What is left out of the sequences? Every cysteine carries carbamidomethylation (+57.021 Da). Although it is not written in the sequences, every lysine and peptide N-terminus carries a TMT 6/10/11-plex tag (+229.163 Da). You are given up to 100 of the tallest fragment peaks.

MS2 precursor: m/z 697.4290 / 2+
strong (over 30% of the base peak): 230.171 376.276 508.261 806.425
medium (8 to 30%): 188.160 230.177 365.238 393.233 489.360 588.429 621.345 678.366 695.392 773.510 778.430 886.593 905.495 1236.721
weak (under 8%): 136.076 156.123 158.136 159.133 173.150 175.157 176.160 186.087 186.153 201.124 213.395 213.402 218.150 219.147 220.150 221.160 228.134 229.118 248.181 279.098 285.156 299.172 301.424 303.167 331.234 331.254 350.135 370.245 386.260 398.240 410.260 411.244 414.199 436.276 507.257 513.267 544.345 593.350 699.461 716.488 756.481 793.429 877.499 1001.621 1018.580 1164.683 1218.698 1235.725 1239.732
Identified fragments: 136.076 = Imm-Y, 186.087 = internal GQ, 201.124 = internal DL-CO, 228.134 = internal QV, 229.118 = internal DL, 230.171 = cleaved tag, 285.156 = internal GQV, 299.172 = internal LGQ, 365.238 = a1, 376.276 = y1, 393.233 = b1, 398.240 = internal LGQV, 414.199 = internal DLGQ, 489.360 = y2, 508.261 = b2, 588.429 = y3, 593.350 = a3, 621.345 = b3, 678.366 = b4, 699.461 = y4-NH3, 716.488 = y4, 756.481 = y5-NH3, 773.510 = y5, 778.430 = a5, 806.425 = b5, 877.499 = a6, 886.593 = y6, 905.495 = b6, 1001.621 = y7, 1018.580 = b7
Match: YDLGQVIK
Probability correct: 99%
Also possible: n/a
Molecular formula: C59[13C]8H110N12[15N]2O17 | Monoisotopic mass: 1392.8382 Da | Precursor error: +3.7 ppm | Bond coverage: 7 of 7 | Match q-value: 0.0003 | Species: Mus musculus | Order taken from the database: none

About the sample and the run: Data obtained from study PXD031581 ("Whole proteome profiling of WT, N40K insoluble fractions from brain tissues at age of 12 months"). The sample derives from Mus musculus. Sample details: run type: fraction series; material: hippocampus; time: 12 months of age; extract: RIPA-insoluble fraction (8 M urea, 2% SDS); tmt mix: wild type and N40K transgenic; fraction: 15. The proteins were cleaved with trypsin. MS2 spectra: HCD, acquired on Q Exactive HF.